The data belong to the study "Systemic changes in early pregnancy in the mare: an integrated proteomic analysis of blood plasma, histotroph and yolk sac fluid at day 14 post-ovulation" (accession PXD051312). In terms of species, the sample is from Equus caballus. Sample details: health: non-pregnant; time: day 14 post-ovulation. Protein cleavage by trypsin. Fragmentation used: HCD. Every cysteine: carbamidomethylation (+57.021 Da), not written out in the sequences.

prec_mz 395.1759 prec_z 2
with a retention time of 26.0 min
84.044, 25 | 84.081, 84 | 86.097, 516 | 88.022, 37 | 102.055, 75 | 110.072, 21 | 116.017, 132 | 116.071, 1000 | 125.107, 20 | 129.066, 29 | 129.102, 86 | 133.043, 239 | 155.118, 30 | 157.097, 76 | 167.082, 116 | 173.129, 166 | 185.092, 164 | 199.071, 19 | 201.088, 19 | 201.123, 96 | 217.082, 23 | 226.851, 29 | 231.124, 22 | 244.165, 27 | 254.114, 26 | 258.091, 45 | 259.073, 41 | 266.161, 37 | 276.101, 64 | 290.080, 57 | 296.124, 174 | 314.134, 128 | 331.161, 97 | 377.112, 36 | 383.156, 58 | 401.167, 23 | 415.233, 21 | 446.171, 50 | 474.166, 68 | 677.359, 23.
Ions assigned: 84.04 = Imm-E-H2O | 86.10 = Imm-L/I | 102.06 = Imm-E | 116.07 = y1 | 133.04 = Imm-C(cam) | 157.10 = int. SP-CO | 167.08 = int. SP-H2O | 173.13 = a2 | 185.09 = int. SP | 199.07 = int. SE-H2O | 201.12 = b2 | 217.08 = int. SE | 258.09 = y2-H2O | 276.10 = y2 | 290.08 = int. EC | 296.12 = int. PSE-H2O | 314.13 = int. PSE | 377.11 = int. SEC | 401.17 = int. SPSE | 474.17 = y4-H2O
Best match: LSPSECP (0.80)
Measured neutral mass: 788.337 Da